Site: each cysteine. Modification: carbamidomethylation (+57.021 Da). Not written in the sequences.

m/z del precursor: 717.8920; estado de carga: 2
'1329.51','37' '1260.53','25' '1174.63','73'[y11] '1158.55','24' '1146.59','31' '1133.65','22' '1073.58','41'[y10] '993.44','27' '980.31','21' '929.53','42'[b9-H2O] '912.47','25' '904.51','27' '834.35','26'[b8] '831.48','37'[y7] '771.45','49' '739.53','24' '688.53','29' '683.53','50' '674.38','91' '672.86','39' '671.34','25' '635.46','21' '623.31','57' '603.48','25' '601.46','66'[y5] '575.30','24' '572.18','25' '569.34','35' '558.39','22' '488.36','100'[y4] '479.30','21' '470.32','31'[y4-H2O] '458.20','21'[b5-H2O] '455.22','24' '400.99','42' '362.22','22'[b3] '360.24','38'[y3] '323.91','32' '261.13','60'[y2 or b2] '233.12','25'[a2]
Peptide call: LFTGGQETLQVNK (very high)
Modified residues: none | Monoisotopic mass: 1433.7514 Da | Error: +12.5 ppm | Intensity explained: 40% | Cleavages seen: 6 of 12 | Observed mass: 1433.769 Da | Stretches of unproven order: L1-F2, G4-Q6, E7-T8, V11-K13

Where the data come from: Origin (species): Leishmania donovani. Sample conditions: strain: HU3; material: promastigote cells; time: mid-logarithmic growth phase; medium: RPMI with 10% fetal bovine serum and hemin. Proteolysis: trypsin. The experiment used LTQ Orbitrap Velos as its mass spectrometer. Fragment masses are of low resolution, good to about 0.5 m/z.